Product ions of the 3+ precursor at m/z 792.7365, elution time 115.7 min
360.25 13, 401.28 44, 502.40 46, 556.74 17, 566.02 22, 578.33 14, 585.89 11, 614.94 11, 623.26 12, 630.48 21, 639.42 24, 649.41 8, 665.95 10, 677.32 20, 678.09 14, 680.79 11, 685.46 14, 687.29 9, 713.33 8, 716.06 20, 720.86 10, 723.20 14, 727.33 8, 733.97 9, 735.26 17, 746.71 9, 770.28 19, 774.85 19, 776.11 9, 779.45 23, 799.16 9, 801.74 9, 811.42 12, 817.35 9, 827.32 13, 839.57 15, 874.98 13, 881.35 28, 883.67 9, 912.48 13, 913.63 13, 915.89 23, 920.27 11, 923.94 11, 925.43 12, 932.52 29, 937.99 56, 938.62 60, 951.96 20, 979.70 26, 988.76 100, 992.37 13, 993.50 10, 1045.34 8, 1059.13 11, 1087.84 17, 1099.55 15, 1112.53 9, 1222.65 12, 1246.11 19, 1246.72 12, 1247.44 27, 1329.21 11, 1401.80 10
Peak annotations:
401.28 y3+
502.40 y4+
932.52 y8+
566.02 y10++
639.42 y11++
746.71 y13++
1059.13 y19++
1087.84 y20++
1099.55 b11+
1246.72 b12+
723.20 b14++
817.35 b16++
881.35 b17++
937.99 b18++
988.76 b19++
1112.53 y10-H2O+
979.70 b19-H2O++
630.48 y11-H2O++ or y17+++
Call: AMGIDVIGKDVFPTMGELTPER
ID confidence: 0.99
Not ruled out: none found
PTMs: none; Theoretical neutral mass: 2375.1865 Da; Intensity explained: 43%; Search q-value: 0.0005; Protein: Indolepyruvate oxidoreductase subunit IorA (iorA, A0A4P9C6R8); Species: Eubacterium maltosivorans; Observed mass: 2375.188 Da; Order taken from the database: A1-M2, I4-K9, D10-V11, P13-T14, M15-G16, P20-R22

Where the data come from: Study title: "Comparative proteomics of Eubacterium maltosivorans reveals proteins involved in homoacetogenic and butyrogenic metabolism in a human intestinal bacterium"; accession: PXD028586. Organism(s): Eubacterium maltosivorans. Experimental condition: material: cells; time: late exponential phase. Protease used: trypsin. Note that the data were acquired on LTQ Orbitrap with CID fragmentation. Expect fragment mass errors of up to 0.5 m/z.